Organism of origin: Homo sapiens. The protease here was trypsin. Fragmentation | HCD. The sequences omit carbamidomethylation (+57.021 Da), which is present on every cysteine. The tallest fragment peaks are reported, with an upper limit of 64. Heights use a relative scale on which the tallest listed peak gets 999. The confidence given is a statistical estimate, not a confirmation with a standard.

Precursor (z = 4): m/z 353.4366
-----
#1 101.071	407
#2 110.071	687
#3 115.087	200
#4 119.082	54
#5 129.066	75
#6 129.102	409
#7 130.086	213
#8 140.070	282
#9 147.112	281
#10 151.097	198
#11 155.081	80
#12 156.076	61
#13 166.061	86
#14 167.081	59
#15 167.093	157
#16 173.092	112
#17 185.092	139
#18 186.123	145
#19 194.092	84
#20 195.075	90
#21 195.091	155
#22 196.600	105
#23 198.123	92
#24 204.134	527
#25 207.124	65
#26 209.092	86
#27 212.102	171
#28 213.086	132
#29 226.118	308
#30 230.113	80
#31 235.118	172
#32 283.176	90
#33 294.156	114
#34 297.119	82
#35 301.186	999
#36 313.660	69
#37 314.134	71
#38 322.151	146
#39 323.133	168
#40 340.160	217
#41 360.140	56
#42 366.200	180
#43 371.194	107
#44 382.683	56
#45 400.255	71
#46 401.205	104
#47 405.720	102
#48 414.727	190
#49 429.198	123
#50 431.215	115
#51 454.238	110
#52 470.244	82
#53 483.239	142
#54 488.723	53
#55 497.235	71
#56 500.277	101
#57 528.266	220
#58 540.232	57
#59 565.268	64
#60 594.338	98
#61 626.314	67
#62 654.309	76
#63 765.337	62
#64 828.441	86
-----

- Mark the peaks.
  * 147.11 = y1 +K
* 204.13 = y2 +G
* 301.19 = y3 +P
* 151.10 = y3 2+
* 400.26 = y4 +V
* 594.34 = y6 +GH
* 366.20 = y7 2+ +H
* 828.44 = y8 +P
* 414.73 = y8 2+
* 230.11 = b2 +QT
* 129.10 = y1-H2O
* 130.09 = y1-NH3
* 186.12 = y2-H2O
* 283.18 = y3-H2O
* 470.24 = y9-NH3 2+
* 212.10 = b2-H2O
* 213.09 = b2-NH3
* 340.16 = b3-H2O
* 565.27 = b5-H2O
* 429.20 = b8-NH3 2+
* 497.24 = b9-H2O 2+
* 101.07 = a1
* 155.08 = internal-PG
* 198.12 = internal-QP-CO
* 207.12 = internal-PH-CO
* 226.12 = internal-QP
* 235.12 = internal-PH
* 294.16 = internal-GHV
* 431.22 = internal-HGHV
* 528.27 = internal-PHGHV
* 654.31 = internal-PQPHGH
* 110.07 = immonium H

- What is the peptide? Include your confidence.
  QTQPQPHGHVPGK (very strong, 99%)

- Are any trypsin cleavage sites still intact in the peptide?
  Missed sites: 0.

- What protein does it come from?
  IQ domain-containing protein N (IQCN, Q9H0B3), residues 803 to 815.

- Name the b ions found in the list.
  b2.